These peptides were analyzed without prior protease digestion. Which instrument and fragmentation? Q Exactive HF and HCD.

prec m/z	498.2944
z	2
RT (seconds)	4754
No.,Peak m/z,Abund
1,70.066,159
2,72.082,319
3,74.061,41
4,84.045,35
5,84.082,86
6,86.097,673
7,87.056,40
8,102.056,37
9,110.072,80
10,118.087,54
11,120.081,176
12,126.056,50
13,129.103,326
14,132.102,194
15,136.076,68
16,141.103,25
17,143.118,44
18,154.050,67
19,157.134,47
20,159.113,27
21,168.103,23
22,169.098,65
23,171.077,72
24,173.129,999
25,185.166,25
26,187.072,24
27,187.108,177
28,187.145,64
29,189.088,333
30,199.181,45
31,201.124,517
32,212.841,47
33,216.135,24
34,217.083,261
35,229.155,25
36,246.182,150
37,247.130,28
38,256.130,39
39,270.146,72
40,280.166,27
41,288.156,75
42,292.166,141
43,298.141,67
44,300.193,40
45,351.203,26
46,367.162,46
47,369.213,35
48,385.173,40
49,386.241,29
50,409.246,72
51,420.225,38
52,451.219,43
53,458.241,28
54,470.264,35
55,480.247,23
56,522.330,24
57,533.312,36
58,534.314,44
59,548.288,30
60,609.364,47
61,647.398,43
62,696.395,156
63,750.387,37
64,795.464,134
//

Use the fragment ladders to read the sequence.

The precursor is at m/z 498.2944, its charge is 2+, and its neutral mass is 994.574 Da.

y series from the C-terminal end, starting value H2O + H+ (19.018):
y1 118.087: +99.069 = V
y2 246.182: +128.095 = K
y3 409.246: +163.064 = Y
y4 522.330: +113.084 = L/I
y5 609.364: +87.034 = S
y6 696.395: +87.031 = S
y7 795.464: +99.069 = V
End of the y ladder to MH+: 200.12 = a gap that could be L/I + S, or T + V

The b-ion series, read from the N-terminus, with a start of 1.007 (one proton):
b2 201.124: +200.117 = a gap that could be L/I + S, or T + V
b3 300.193: +99.069 = V

Partial sequence: [200.117 Da]VSSLYKV. L stands for leucine or isoleucine, which have the same mass.

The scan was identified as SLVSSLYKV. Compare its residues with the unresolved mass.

- SL: calculated 200.116, observed 200.117
Its calculated mass is 994.570 Da, and the precursor gives 994.574.

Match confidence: firm, 99%
Peaks accounted for: 72.082 = Imm-V; 84.082 = Imm-K-NH3; 86.097 = Imm-L/I; 118.087 = y1; 136.076 = Imm-Y; 159.113 = int. VS-CO; 169.098 = int. VS-H2O; 173.129 = a2; 187.108 = int. VS; 201.124 = b2; 229.155 = y2-NH3; 246.182 = y2; 270.146 = int. SSL-H2O; 288.156 = int. SSL; 292.166 = int. YK; 300.193 = b3; 369.213 = b4-H2O; 409.246 = y3; 451.219 = int. SSLY; 522.330 = y4; 609.364 = y5; 696.395 = y6; 795.464 = y7